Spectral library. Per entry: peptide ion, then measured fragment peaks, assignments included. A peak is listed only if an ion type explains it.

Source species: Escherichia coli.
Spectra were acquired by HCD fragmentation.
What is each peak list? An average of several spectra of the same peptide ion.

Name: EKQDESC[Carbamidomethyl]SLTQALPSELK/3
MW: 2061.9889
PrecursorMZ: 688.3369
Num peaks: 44
147.1128 16 y1
173.1285 10 int(SL-CO)
183.1127 4 int(SL-H2O)
185.0919 6 b3-NH3++
187.1439 4 int(LT-CO)
197.1283 4 int(LT-H2O)
201.1232 10 int(SL)
212.1028 4 int(TQ-H2O)
215.1388 6 int(LT)
230.1134 16 int(TQ)
240.1341 17 b2-H2O
244.0927 4 int(QD)
245.0763 4 int(DE)
258.1447 4 b2
260.1968 15 y2
287.1656 7 y5++
296.1242 10 int(PSE-H2O)
301.1512 9 int(TQA)
314.1344 17 int(PSE)
371.2291 5 y3-H2O
386.2024 4 b3
389.2400 3 y3
434.2503 6 y8-H2O++
476.2716 7 y4
483.2184 4 b4-H2O
501.2295 4 b4
555.3139 6 y5-H2O
573.3244 100 y5
580.7494 8 b10-H2O++
589.7548 4 b10++
612.2614 6 b5-H2O
630.2712 5 b5
680.2994 4 b12-H2O++
686.4094 33 y6
699.2934 5 b6-H2O
757.4460 46 y7
868.4800 17 y8-NH3
885.5060 19 y8
946.3554 11 b8-H2O
964.3663 10 b8
986.5532 27 y9
1059.4410 5 b9-H2O
1077.4502 7 b9
1160.4901 4 b10-H2O
Confidence: high, 99%

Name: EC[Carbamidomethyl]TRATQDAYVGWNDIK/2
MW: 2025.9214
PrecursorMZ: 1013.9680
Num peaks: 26
129.1023 32 y1-H2O
130.0864 20 y1-NH3
136.0759 16 imm Y
147.1128 48 y1
159.0916 27 imm W
230.0776 12 int(ND)
244.1094 15 int(GW)
260.1970 100 y2
375.2248 19 y3
472.2421 12 y4-NH3
473.1788 30 int(GWND)
489.2664 34 y4
675.3470 13 y5
732.3669 68 y6
831.4340 29 y7
847.3733 14 b7
962.3970 65 b8
1004.9638 87 p-H2O++
1033.4327 27 b9
1065.5352 40 y9
1196.4993 45 b10
1267.5670 19 a11
1295.5684 76 b11
1352.5927 28 b12
1538.6654 18 b13
1767.7371 29 b15
Confidence: high, 99%

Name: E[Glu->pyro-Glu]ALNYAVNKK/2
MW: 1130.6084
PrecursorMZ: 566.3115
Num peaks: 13
129.1012 31 y1-H2O
147.1116 29 y1
268.1633 22 a3
389.2470 41 y3
410.2006 47 b4
418.7328 23 y7++
488.3162 37 y4
557.7871 36 p-NH3++
559.3499 100 y5
573.2617 61 b5
722.4104 83 y6
819.4261 51 y7-NH3
836.4533 38 y7
Confidence: high, 99%

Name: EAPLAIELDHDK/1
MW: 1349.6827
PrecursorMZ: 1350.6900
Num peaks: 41
110.0714 14 imm H
183.1487 7 int(PL-CO)
201.0874 5 b2
211.1439 11 int(PL)
262.1395 13 y2
298.1381 6 b3
314.1710 5 int(AIE)
353.2194 4 int(APLA)
366.1778 4 int(LDH)
368.1192 8 int(DHD)
381.1873 9 y3-H2O
395.2643 12 int(PLAI)
399.1981 100 y3
411.2216 11 b4
454.2651 6 a5
481.2028 8 int(LDHD)
482.2605 34 b5
496.2155 10 y4-H2O
514.2252 47 y4
524.3069 21 int(PLAIE)
577.3326 10 b6-H2O
595.3436 23 b6
627.3097 48 y5
637.3922 7 int(PLAIEL)
706.3822 5 b7-H2O
724.3870 18 b7
738.3400 18 y6-H2O
756.3511 50 y6
837.4732 10 b8
869.4346 20 y7
922.4655 5 y8-H2O
940.4711 19 y8
952.5002 11 b9
1061.5620 12 a10
1071.5499 5 b10-H2O
1089.5576 18 b10
1150.6077 43 y10
1186.5708 11 b11-H2O
1204.5828 34 b11
1221.6541 9 y11
1332.6794 100 p-H2O
Confidence: high, 99%

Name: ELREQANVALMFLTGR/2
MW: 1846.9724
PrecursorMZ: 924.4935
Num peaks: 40
143.1176 12 int(VA-CO)
157.1084 4 y1-H2O
158.0922 7 y1-NH3
171.1125 9 int(VA)
175.1191 38 y1
215.1390 9 a2
232.1404 7 y2
316.1617 10 y3-NH3
333.1877 8 y3
399.2352 12 b3
429.2461 4 y4-NH3
446.2720 7 y4
493.2411 4 int(MFLT)
506.2648 7 b9++
528.2784 8 b4
562.8067 10 b10++
576.3154 4 y5-NH3
593.3407 8 y5
628.3283 6 b11++
724.3751 11 y6
794.9188 6 y14-NH3++
803.4325 6 y14++
837.4683 8 y7
841.4159 4 b7
859.9723 100 y15++
908.5013 17 y8
915.4898 89 p-H2O++
940.4852 4 b8
994.4967 7 b9-NH3
1007.5706 7 y9
1011.5246 8 b9
1121.6166 11 y10
1124.6075 11 b10
1192.6552 12 y11
1255.6442 13 b11
1320.7095 11 y12
1402.7211 7 b12
1449.7546 14 y13
1515.8007 6 b13
1673.8704 6 b15
Confidence: high, 99%